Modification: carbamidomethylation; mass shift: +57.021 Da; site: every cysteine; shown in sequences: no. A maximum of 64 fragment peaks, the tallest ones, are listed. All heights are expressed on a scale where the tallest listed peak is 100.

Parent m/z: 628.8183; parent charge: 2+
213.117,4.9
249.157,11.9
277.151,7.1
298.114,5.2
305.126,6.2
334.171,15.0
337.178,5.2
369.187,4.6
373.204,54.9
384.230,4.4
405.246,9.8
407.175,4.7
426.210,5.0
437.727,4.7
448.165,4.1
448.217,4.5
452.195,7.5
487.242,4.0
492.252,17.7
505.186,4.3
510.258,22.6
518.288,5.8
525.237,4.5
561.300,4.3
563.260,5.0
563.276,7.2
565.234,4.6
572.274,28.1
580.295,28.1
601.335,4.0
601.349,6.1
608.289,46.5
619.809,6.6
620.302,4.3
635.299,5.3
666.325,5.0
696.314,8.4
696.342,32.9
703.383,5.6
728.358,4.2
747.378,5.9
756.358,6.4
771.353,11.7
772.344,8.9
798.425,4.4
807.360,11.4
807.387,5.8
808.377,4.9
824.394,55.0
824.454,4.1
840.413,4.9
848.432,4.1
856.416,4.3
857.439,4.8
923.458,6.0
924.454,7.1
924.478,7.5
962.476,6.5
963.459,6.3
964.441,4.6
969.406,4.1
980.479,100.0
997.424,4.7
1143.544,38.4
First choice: IYGVQWHPEK
Conf.: confident, 99%
Also possible: nothing close
Modifications: none | Chemical formula: C60H85N15O15 | Matched intensity: 61% | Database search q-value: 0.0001 | Precursor neutral mass: 1255.622 Da | Order not fixed by the main ion series: P8-K10
Fragment matches:
373.204  y3
510.258  y4
696.342  y5
824.394  y6
923.458  y7
980.479  y8
1143.544  y9
572.274  y9 2+
277.151  b2
334.171  b3
561.300  b5
747.378  b6
492.252  y4-H2O
807.360  y6-NH3
962.476  y8-H2O
963.459  y8-NH3
563.276  y9-H2O 2+
964.441  b8-NH3
249.157  a2
619.809  precursor-H2O 2+
620.302  precursor-NH3 2+
452.195  int QWH

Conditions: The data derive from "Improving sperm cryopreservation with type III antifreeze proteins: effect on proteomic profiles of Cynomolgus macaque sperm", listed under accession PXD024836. Sample conditions: organism: Macaca fascicularis; material: sperm. Cleaved with trypsin. Analysis was carried out on timsTOF Pro.